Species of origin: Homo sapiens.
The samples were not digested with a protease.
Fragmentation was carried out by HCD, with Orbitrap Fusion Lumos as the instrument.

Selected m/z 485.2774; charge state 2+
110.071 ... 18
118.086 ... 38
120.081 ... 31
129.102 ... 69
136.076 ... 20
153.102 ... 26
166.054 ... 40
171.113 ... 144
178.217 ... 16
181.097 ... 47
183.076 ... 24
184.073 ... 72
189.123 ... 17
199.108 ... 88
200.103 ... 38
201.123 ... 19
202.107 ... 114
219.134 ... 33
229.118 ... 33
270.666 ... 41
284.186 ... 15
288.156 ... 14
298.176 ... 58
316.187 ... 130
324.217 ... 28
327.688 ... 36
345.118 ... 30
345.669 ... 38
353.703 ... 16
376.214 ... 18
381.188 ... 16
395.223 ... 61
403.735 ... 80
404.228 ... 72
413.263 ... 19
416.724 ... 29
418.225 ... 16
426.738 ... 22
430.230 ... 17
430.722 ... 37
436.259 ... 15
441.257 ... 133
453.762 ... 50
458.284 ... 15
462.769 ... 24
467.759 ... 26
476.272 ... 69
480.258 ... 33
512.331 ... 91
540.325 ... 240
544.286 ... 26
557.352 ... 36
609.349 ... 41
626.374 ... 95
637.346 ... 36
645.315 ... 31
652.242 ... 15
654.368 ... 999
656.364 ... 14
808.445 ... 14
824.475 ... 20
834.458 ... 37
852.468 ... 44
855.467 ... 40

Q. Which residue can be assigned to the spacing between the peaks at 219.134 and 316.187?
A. A gap of 97.053 fits proline (P), residue mass 97.053.

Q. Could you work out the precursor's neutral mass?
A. Take the m/z, subtract 1.00728, multiply what remains by 2, and you get 968.540 Da.

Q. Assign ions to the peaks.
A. {"118.086": "y(1)+", "219.134": "y(2)+", "316.187": "y(3)+", "430.230": "y(4)+", "441.257": "b(4)+", "540.325": "b(5)+", "270.666": "b(5)++", "654.368": "b(6)+", "327.688": "b(6)++", "376.214": "b(7)++", "852.468": "b(8)+", "426.738": "b(8)++", "201.123": "y(2)-H2O+", "298.176": "y(3)-H2O+", "637.346": "b(6)-NH3+", "834.458": "b(8)-H2O+", "418.225": "b(8)-NH3++", "413.263": "a(4)+", "512.331": "a(5)+", "626.374": "a(6)+", "824.475": "a(8)+", "476.272": "parent-H2O++", "171.113": "int AV", "181.097": "int PT-H2O", "199.108": "int PT"}

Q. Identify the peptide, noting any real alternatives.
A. RVNAVNPTV
ID confidence: 99%

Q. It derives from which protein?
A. L-xylulose reductase (DCXR, Q7Z4W1), residues 173 to 181.

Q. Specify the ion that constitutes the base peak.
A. Assignment for m/z 654.368: b(6)+, i.e. the first 6 residues (RVNAVN), charge 1+.